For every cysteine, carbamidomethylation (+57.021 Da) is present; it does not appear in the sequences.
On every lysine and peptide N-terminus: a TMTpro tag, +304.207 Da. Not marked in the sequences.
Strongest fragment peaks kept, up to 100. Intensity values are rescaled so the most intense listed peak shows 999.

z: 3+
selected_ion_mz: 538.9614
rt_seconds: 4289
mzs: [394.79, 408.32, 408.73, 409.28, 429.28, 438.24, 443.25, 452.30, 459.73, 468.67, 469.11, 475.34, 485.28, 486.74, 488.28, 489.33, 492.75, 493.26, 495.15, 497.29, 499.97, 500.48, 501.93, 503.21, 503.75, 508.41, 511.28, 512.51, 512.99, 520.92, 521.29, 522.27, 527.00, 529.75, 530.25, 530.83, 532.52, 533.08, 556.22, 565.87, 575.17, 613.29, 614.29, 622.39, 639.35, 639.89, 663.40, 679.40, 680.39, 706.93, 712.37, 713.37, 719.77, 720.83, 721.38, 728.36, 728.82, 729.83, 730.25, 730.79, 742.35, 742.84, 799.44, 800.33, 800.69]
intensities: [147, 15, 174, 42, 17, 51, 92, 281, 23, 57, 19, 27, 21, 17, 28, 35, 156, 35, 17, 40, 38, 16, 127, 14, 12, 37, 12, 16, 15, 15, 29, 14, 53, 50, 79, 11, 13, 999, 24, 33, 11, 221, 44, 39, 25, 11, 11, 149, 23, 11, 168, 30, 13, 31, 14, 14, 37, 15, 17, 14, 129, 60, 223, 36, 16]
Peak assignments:
ion	m/z
y3	485.28
y4	556.22
y5	613.29
y6	712.37
y7	799.44
y9²⁺	497.29
b2	475.34
b3	622.39
b4	679.40
b5²⁺	408.73
b6²⁺	452.30
b7²⁺	501.93
b8²⁺	530.25
b9²⁺	565.87
b10²⁺	639.35
b6-H2O²⁺	443.25
b7-H2O²⁺	492.75
precursor-H2O³⁺	533.08
y5 13C	614.29
b4 13C	680.39
y6 13C	713.37
y7 13C	800.33
Candidate: GLFGHSVGAFYR - 99%
Modified residues: only the fixed ones; Formula: C70[13C]7H112N18[15N]2O18; Calculated monoisotopic mass: 1613.8639 Da; Precursor error: -0.9 ppm; Share of listed intensity explained: 71%; Cleavages seen: 9 of 11; Protein: Salicylate hydroxylase (KY5_7511, A0A291QLF0); Location: 49-60; Precursor neutral mass: 1613.862 Da; Residues the ladder does not order: G1-L2, Y11-R12

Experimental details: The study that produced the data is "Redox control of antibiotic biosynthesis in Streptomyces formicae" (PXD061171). Organism: Streptomyces formicae. Recorded for this sample: material: whole-cell biomass; medium: SFM agar; time: 5 days growth. Digestion was done with trypsin. Spectra from Orbitrap Eclipse, fragmentation method CID. Low-resolution MS/MS; allow 0.5 m/z on fragment masses.